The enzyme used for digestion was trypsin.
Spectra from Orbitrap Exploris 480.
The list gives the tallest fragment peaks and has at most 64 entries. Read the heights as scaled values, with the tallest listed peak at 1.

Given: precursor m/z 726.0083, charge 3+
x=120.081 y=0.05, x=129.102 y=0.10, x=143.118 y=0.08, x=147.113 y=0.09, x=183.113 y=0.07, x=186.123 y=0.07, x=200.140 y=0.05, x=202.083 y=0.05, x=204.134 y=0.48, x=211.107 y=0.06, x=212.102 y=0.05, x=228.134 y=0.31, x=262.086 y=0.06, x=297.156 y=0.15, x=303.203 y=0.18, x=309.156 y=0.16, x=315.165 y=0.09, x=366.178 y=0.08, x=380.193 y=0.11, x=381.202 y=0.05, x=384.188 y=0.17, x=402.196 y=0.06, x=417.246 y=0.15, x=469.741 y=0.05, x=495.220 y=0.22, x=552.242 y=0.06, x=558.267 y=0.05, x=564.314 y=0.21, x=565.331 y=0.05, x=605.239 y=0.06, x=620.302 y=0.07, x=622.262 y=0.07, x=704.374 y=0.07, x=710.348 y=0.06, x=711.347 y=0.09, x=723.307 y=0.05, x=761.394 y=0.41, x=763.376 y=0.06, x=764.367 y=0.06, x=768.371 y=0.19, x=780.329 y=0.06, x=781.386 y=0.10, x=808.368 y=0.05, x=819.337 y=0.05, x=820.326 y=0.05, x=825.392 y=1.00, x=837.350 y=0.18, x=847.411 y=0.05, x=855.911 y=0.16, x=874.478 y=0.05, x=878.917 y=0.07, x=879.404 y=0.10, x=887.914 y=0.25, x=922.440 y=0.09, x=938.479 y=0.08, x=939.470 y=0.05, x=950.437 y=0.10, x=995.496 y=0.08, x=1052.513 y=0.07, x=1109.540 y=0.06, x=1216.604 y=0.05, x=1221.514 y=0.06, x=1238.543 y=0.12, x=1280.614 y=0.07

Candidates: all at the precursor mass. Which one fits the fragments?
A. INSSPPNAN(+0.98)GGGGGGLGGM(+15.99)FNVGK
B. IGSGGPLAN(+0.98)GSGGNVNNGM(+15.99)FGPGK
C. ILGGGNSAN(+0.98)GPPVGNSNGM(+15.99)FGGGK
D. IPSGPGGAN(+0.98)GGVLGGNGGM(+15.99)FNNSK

INSSPPNAN(+0.98)GGGGGGLGGM(+15.99)FNVGK, candidate A. Match counts for b and y ions: 21 for A, 3 for B, 3 for C and 1 for D.

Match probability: 95%
Fragment ions: 120.081 = Imm-F; 129.102 = y1-H2O; 147.113 = y1; 186.123 = y2-H2O; 200.140 = a2; 202.083 = int NS; 204.134 = y2; 211.107 = b2-NH3; 212.102 = int PN; 228.134 = b2; 262.086 = int GGM(+15.99); 297.156 = b3-H2O; 303.203 = y3; 309.156 = int PPN; 315.165 = b3; 380.193 = int PPNA; 384.188 = b4-H2O; 402.196 = b4; 417.246 = y4; 469.741 = y9^2+; 495.220 = int PPNAN(+0.98); 552.242 = int PPNAN(+0.98)G; 564.314 = y5; 704.374 = y7-CH4SO; 710.348 = b7; 711.347 = y6; 761.394 = y8-CH4SO; 763.376 = b8-H2O; 768.371 = y7; 781.386 = b8; 808.368 = y8-NH3; 825.392 = y8; 855.911 = y20-CH4SO^2+; 874.478 = y9-CH4SO; 879.404 = y20-NH3^2+; 887.914 = y20^2+; 938.479 = y9; 995.496 = y10; 1052.513 = y11; 1109.540 = y12; 1216.604 = y15-CH4SO; 1221.514 = b15-NH3; 1238.543 = b15; 1280.614 = y15